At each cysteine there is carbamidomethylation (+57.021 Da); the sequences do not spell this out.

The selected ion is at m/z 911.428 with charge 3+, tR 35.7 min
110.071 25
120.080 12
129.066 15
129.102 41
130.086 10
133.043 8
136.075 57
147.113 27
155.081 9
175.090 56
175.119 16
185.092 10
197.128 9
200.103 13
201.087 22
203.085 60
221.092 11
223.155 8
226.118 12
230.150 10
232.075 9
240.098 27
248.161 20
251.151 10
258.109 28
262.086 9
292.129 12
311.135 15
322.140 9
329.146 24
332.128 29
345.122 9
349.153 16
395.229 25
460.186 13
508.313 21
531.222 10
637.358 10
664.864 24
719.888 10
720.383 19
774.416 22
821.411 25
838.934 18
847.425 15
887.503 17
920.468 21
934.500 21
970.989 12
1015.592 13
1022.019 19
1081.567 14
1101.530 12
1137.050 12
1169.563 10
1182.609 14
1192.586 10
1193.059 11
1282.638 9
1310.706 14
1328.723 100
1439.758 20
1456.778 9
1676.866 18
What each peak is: y1 147.113, y2 248.161, y3 395.229, y4 508.313, y5 637.358, y6 774.416, y7 887.503, y8 1015.592, y11 1328.723, y11^2+ 664.864, y12 1456.778, y14 1676.866, y14^2+ 838.934, y15^2+ 920.468, y16^2+ 970.989, y18^2+ 1101.530, y19^2+ 1137.050, b2 203.085, b3 332.128, b4 460.186, b5 531.222, y1-H2O 129.102, y1-NH3 130.086, y2-H2O 230.150, y11-H2O 1310.706, y12-NH3 1439.758, y12-H2O^2+ 719.888, y12-NH3^2+ 720.383, a2 175.090, int. PS 185.092, int. QA 200.103, int. AE 201.087, int. YG 221.092, int. LH-CO 223.155, int. QP 226.118, int. AC 232.075, int. EQ-H2O 240.098, int. LH 251.151, int. EQ 258.109, int. CT 262.086, int. YQ 292.129, int. AEQ-H2O 311.135, int. TYG 322.140, int. AEQ 329.146, int. GYQ 349.153, imm(H) 110.071, imm(F) 120.080, imm(C(cam)) 133.043, imm(Y) 136.075
Candidate: MAEQACTTYGYQPSEKLHEIFTK
Est. probability: 99%
Calculated mass: 2731.2622 Da | Matched intensity: 83% | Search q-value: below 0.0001 | Precursor neutral mass: 2731.262 Da

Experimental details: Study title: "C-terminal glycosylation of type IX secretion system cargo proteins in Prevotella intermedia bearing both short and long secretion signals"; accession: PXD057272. Sample organism: Prevotella intermedia ATCC 25611 = DSM 20706. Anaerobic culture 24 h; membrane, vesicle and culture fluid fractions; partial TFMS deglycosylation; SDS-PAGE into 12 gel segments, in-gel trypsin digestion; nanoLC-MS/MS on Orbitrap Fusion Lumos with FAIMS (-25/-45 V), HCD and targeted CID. Experimental condition: strain: ATCC 25611; medium: brain-heart infusion and tryptic soy broth with hemin, vitamin K and cysteine; time: 24 h growth. Enzyme: trypsin. Tandem mass spectra were obtained on Orbitrap Fusion Lumos.